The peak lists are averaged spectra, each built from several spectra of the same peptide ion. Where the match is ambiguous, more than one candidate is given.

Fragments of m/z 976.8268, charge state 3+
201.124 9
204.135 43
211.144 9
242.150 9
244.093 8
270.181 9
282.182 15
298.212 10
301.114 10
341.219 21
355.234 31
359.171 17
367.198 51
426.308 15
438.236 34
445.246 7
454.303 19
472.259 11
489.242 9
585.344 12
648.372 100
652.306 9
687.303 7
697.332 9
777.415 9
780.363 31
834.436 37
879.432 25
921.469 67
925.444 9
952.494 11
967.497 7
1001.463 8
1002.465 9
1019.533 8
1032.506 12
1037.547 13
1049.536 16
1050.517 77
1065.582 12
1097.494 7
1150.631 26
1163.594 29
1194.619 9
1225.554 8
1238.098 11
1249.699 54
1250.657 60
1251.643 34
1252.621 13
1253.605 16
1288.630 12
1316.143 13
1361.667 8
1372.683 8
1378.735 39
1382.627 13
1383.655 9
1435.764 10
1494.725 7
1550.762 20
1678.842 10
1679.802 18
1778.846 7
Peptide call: AIIGVMVESHLVEGN[Deamidated]QSLESGEPLAYGK
Probability: 98%
Formula: C128H206N32O44S; Calculated mass: 2927.4586 Da; Share of listed intensity explained: 65%; Taxon: Escherichia coli
Fragment assignments: 648.372 -> y6+, 1050.517 -> y10+, 921.469 -> y9+, 1249.699 -> b12+, 367.198 -> y3+, 204.135 -> y2+, 1378.735 -> b13+, 834.436 -> y8+, 438.236 -> y4+, 355.234 -> b4+, 1163.594 -> y11+, 1150.631 -> b11+, 454.303 -> b5+, 426.308 -> a5+, 282.182 -> internal PLA, 1037.547 -> b10+, 1316.143 -> y25++, 1032.506 -> y10-H2O+, 585.344 -> b6+, 1238.098 -> y23++, 1678.842 -> b16+, 298.212 -> b3+, 1435.764 -> b14+, 301.114 -> internal GN[Deamidated]Q, 777.415 -> y7+, 211.144 -> internal PL, 201.124 -> internal SL, 270.181 -> internal IGV, 244.093 -> internal N[Deamidated]Q, 1019.533 -> b10-H2O+, 1372.683 -> y26++, 1361.667 -> y13-NH3+, 1778.846 -> y17+, 445.246 -> internal PLAY

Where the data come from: The sample comes from Escherichia coli. Fragmentation method: HCD.